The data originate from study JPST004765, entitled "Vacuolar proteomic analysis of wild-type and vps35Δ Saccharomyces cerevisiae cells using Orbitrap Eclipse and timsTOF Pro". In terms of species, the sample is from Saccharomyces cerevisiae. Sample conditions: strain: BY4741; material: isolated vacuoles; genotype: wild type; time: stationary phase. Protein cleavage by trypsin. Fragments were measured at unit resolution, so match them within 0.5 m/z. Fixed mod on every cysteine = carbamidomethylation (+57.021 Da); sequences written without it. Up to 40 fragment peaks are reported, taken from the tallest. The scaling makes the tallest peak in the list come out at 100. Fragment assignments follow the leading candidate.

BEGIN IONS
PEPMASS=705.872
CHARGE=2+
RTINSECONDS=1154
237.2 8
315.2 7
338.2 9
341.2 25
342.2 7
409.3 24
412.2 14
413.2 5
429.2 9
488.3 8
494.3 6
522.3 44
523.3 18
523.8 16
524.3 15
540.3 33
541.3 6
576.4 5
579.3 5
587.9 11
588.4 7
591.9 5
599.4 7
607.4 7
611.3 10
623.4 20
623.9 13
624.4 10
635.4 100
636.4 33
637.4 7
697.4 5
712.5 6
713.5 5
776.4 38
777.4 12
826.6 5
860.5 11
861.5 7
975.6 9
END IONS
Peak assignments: 237.2 = y2 | 338.2 = b3 | 409.3 = b4 | 488.3 = b9(2+) | 494.3 = a5 | 522.3 = b5 | 523.3 = b5 isotope | 523.8 = b10(2+) | 587.9 = b11(2+) | 607.4 = a6 | 623.4 = b12(2+) | 635.4 = b6 | 636.4 = b6 isotope | 776.4 = y7 | 777.4 = y7 isotope | 860.5 = b8 | 861.5 = b8 isotope | 975.6 = b9
Interpretation: SHLAIIPQDAQAF [confident, 99%]
Mods: none
Elemental formula: C64H99N17O19
Monoisotopic mass: 1409.7303 Da
Cleavages seen: 9 of 12
Protein: Bile pigment transporter 1 (BPT1, P14772)
Specificity: one end was not made by the enzyme
Order taken from the database: S1-L3, P7-Q8